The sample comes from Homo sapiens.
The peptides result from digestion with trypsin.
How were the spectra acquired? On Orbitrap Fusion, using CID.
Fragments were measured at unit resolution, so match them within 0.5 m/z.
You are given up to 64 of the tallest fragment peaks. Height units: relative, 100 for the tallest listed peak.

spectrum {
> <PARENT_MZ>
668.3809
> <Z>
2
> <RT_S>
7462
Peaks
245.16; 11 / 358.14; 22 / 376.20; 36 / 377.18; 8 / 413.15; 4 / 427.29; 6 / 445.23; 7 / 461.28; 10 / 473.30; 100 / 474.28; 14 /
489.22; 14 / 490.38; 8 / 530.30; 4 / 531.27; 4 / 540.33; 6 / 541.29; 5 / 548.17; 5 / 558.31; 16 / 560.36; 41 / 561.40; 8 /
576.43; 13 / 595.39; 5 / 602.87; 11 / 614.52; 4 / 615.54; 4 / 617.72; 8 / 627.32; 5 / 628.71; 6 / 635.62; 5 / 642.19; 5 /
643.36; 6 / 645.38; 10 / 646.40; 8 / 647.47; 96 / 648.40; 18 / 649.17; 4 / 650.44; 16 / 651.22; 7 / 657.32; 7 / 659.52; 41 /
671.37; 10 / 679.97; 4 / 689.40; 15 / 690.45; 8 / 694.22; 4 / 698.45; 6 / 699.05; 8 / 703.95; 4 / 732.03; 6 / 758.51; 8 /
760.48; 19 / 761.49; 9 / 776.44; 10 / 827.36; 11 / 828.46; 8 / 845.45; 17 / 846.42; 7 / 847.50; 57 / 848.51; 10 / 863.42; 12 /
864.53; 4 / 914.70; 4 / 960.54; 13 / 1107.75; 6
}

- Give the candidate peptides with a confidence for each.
  MPFLSISSPK[TMT6plex] (99%)

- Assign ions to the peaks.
  y2 at 473.30 | y3 at 560.36 | y4 at 647.47 | y5 at 760.48 | y6 at 847.50 | y8 at 1107.75 | y9++ at 602.87 | b4 at 489.22 | b5 at 576.43 | b6 at 689.40 | b7 at 776.44 | b8 at 863.42 | b3-H2O at 358.14 | b5-H2O at 558.31 | b6-H2O at 671.37 | b8-H2O at 845.45 | a4 at 461.28 | b3 or y1 at 376.20 | b9 or y7 at 960.54 | precursor-H2O++ at 659.52 | y2 isotope at 474.28 | y3 isotope at 561.40 | y4 isotope at 648.40 | b6 isotope at 690.45 | y5 isotope at 761.49 | b8-H2O isotope at 846.42 | y6 isotope at 848.51 | b8 isotope at 864.53

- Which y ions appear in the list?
  y2, y3, y4, y5, y6, y8 and y9.

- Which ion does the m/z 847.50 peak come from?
  At m/z 847.50: y6, corresponding to the last 6 residues (SISSPK), charge 1+.

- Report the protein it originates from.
  Neuroblast differentiation-associated protein AHNAK (AHNAK, Q09666), residues 3405 to 3414.